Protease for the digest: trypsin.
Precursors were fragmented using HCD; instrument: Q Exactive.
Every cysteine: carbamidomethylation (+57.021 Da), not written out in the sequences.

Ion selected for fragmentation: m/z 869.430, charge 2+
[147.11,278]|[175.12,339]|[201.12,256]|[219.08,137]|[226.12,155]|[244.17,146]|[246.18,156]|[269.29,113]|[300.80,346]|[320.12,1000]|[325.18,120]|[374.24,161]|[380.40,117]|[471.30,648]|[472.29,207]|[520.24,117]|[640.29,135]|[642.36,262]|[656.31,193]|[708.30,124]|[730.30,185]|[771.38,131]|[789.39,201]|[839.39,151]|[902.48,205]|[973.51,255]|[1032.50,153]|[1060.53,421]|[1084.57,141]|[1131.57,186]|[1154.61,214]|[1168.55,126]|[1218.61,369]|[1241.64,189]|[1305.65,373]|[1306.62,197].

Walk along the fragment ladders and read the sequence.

From precursor m/z 869.430 and charge 2+, the neutral mass comes to 1736.845 Da.

y fragments, read from the C-terminus, starting with one water and one proton (19.018):
y1 147.11: +128.09 = K
y2 246.18: +99.07 = V
y3 374.24: +128.06 = Q
y4 471.30: +97.06 = P
y6 642.36: +171.06 = a gap that fits G + N (order open)
y7 789.39: +147.03 = M(+15.99)
y8 902.48: +113.09 = L/I
y9 973.51: +71.03 = A
y10 1060.53: +87.02 = S
y11 1131.57: +71.04 = A
y12 1218.61: +87.04 = S
y13 1305.65: +87.04 = S
MH+ exceeds the last y ion by 432.20, corresponding to an open gap

b ions in order from the N-terminus, measured from a proton (1.007):
b? 320.12: +319.11 = an open gap
b? 520.24: +200.12 = a gap that fits L/I + S, or T + V (order open)

From b 320.12, y 1305.65 and the neutral mass: 113.09 = L/I

These singly charged ions give only part of the sequence: [gap 319.11]LSSASALM(ox)[gap 171.06]PQVK. Leu and Ile weigh the same, so both are written L.

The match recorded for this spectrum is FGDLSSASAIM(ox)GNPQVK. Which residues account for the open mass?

319.11 Da is FGD, whose residues add up to 319.117.
171.06 Da is GN, whose residues add up to 171.064.
Calculated mass 1736.840 Da; observed 1736.845 Da.

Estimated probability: 99%
What each peak is:
320.12	b3
471.30	y4
1060.53	y10
1305.65	y13
1218.61	y12
147.11	y1
642.36	y6
201.12	int(LS)
973.51	y9
1154.61	y12-CH4SO
902.48	y8
789.39	y7
1241.64	y13-CH4SO
1131.57	y11
374.24	y3
246.18	y2
226.12	int(PQ)
1032.50	b11-CH4SO
325.18	int(PQV)
520.24	b5